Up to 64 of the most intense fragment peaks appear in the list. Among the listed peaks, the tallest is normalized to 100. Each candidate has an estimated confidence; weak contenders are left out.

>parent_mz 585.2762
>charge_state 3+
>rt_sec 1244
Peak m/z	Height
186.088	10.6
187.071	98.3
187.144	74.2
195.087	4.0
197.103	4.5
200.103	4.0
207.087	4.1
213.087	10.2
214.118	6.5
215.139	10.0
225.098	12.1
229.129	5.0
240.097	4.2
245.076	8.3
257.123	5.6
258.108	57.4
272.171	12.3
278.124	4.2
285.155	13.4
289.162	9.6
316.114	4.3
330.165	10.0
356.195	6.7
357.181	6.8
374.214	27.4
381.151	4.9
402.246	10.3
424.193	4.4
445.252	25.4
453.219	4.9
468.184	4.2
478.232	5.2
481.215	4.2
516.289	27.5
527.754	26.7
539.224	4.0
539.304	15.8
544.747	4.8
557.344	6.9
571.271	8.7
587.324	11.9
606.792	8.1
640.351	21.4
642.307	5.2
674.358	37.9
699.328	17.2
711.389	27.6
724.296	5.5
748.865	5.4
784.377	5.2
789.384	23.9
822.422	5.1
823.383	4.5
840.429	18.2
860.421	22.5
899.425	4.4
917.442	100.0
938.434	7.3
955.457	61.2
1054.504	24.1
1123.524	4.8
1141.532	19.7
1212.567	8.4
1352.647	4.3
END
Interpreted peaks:
* 374.214 = y4
* 445.252 = y5 +A
* 516.289 = y6 +A
* 587.324 = y7 +A
* 674.358 = y8 +S
* 789.384 = y9 +D
* 860.421 = y10 +A
* 917.442 = y11 +G
* 1054.504 = y12 +H
* 527.754 = y12 2+
* 1141.532 = y13 +S
* 571.271 = y13 2+
* 1212.567 = y14 +A
* 606.792 = y14 2+
* 642.307 = y15 2+ +A
* 699.328 = y16 2+ +N
* 748.865 = y17 2+ +V
* 784.377 = y18 2+ +A
* 187.071 = b2 +DA
* 258.108 = b3 +A
* 229.129 = y2-NH3
* 899.425 = y11-H2O
* 1123.524 = y13-H2O
* 240.097 = b3-H2O
* 186.088 = NA internal
* 195.087 = HG internal
* 197.103 = SH-CO internal
* 200.103 = AAG internal
* 207.087 = SH-H2O internal
* 214.118 = VN internal
* 225.098 = SH internal
* 257.123 = NAA internal
* 285.155 = AVN internal
* 356.195 = AAVN internal
* 381.151 = HGAD internal
Call: DAAVNAASHGADSAAAGAAR - 0.99
Modifications: none | Elemental formula: C69H112N26O28 | Calculated mass: 1752.8139 Da | Precursor error: -4.1 ppm | Cleavages seen: 15 of 19 | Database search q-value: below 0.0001 | Protein match: Flavoprotein subunit-like protein (LMXM_07_0800, E9AL95) | Position in protein: 384-403 | Taxon: Leishmania mexicana | Precursor neutral mass: 1752.807 Da | Stretches of unproven order: D1-A2, G17-R20

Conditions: Source organism: Leishmania mexicana MHOM/GT/2001/U1103. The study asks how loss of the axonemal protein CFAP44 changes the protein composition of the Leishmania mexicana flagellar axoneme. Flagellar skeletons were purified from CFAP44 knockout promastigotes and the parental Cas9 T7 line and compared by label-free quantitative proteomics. Conditions of this sample: strain: MHOM/GT/2001/U1103 Cas9 T7; material: flagellar skeletons (axonemes) of promastigotes; genotype: parental (Cas9 T7); extract: detergent- and salt-insoluble flagellar skeleton fraction. Cleavage enzyme: trypsin. Instrument: Q Exactive (fragmentation by HCD).